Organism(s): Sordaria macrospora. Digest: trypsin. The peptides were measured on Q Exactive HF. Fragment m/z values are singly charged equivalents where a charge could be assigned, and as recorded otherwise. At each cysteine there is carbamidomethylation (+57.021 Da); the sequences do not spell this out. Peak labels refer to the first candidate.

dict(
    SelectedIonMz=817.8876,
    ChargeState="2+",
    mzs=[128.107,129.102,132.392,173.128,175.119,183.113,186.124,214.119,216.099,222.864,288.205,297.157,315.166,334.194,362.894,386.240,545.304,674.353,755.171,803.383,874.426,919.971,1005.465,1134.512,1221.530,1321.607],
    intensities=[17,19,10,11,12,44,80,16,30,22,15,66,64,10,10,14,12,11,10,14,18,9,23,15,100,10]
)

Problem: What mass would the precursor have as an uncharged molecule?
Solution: A neutral mass of 1633.761 Da follows from (m/z − 1.00728) × 2.

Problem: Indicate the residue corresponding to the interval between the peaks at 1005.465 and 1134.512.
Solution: The observed gap, 129.047, agrees with the residue mass of glutamate (E), 129.043.

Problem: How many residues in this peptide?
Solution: 14 residues.

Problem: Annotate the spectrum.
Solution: 173.13 = a(2), 175.12 = y(1), 183.11 = b(2)-H2O, 186.12 = internal-NV-CO, 214.12 = internal-NV, 216.10 = internal-TN, 288.21 = y(2), 297.16 = b(3)-H2O, 315.17 = b(3), 545.30 = y(4), 674.35 = y(5), 803.38 = y(6), 874.43 = y(7), 1005.47 = y(8), 1134.51 = y(9), 1221.53 = y(10)

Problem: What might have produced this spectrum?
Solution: VTNVSEMAEEQELR
Estimated confidence: 99%

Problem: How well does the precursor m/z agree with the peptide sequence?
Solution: Using the theoretical m/z of 817.8882, one obtains an error of -0.7 ppm.

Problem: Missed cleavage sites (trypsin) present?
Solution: None were missed.